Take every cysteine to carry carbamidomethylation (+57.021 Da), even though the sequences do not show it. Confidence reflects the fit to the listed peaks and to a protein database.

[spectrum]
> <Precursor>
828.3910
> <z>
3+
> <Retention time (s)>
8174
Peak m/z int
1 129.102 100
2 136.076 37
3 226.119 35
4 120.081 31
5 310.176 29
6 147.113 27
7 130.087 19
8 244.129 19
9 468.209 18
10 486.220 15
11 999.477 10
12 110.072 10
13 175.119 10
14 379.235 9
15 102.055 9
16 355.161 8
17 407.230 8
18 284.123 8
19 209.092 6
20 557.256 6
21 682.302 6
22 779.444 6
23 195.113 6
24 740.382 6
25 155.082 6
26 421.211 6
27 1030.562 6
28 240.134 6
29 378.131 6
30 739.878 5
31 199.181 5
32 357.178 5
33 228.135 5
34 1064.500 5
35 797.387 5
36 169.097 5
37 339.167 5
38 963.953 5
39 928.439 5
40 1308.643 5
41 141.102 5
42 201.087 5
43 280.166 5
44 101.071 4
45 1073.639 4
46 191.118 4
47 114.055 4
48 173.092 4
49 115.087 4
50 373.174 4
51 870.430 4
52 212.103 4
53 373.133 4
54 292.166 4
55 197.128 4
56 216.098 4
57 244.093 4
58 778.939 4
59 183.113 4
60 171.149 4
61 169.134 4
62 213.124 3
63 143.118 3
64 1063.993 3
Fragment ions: y_1 147.113; y_2 310.176; y_5 682.302; y_10 1308.643; y_12++ 739.878; y_13++ 797.387; y_15++ 928.439; y_16++ 963.953; y_17++ 999.477; y_18++ 1063.993; b_1 114.055; b_3 357.178; b_4 486.220; b_5 557.256; y_1-H2O 129.102; y_1-NH3 130.087; y_2-H2O 292.166; y_3-H2O 421.211; b_3-H2O 339.167; b_4-H2O 468.209; a_2 201.087; int(NE-CO) 216.098; int(IN) 228.135; int(NE) 244.093; int(DK) 244.129; int(DKE-H2O) 355.161; int(NEE) 373.133; int(DKE) 373.174; int(FDD) 378.131; imm. E 102.055; imm. F 120.081; imm. Y 136.076; y_12++ isotope 740.382; y_18++ isotope 1064.500
Assignment: [Acetyl]-ADKEAAFDDAVEERVINEEYK, very high
Precursor error: +0.5 ppm
Protein: Histone-binding protein RBBP4 (RBBP4, Q09028)
Residues: 2-22
Protein's organism: Homo sapiens

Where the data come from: The analysed material came from Homo sapiens. Recorded for this sample: material: peripheral blood mononuclear cells; treatment: untreated control; extract: nuclear proteins; method: Q Exactive LC-MS/MS. The proteins were cleaved with trypsin. Dissociation method: HCD.